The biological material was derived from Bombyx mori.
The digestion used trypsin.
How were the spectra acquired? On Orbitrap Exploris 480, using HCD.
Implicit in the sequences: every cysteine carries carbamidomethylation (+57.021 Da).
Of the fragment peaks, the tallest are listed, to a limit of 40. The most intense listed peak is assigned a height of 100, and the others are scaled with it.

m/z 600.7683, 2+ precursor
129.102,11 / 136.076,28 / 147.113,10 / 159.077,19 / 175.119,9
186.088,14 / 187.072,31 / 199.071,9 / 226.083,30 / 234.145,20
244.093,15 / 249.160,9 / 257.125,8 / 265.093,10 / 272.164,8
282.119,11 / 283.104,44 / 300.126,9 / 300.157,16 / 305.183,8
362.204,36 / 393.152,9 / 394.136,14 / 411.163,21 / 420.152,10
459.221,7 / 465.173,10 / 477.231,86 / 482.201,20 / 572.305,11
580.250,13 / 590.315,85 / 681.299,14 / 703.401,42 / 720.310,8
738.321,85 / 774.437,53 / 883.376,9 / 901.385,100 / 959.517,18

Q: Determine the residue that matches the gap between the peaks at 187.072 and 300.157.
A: Spacing 113.085 -> leucine or isoleucine (L/I), residue mass 113.084.

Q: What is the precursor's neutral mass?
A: 1199.522 Da, the result of (m/z minus 1.00728) times 2.

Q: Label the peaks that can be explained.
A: 175.119 is y1, 580.250 is y5, 681.299 is y6, 738.321 is y7, 901.385 is y8, 187.072 is b2, 300.157 is b3, 282.119 is y5-NH3^2, 720.310 is y7-H2O, 883.376 is y8-H2O, 159.077 is a2, 272.164 is a3, 420.152 is int. GTTC, 136.076 is imm. Y

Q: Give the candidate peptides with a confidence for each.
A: DAIYGTTCSGR
Est. probability: 99%
Competing matches: none close

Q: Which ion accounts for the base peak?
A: The ion at m/z 901.385 is y8, corresponding to the last 8 residues (YGTTCSGR), charge 1+.

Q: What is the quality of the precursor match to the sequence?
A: The computed m/z is 600.7693; the error is therefore -1.7 ppm.

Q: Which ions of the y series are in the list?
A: y1, y5, y6, y7 and y8.

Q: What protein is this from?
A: Yellow-fa (693000, Q2HZG5), residues 449 to 459; it is shared, with other genes numbering 2.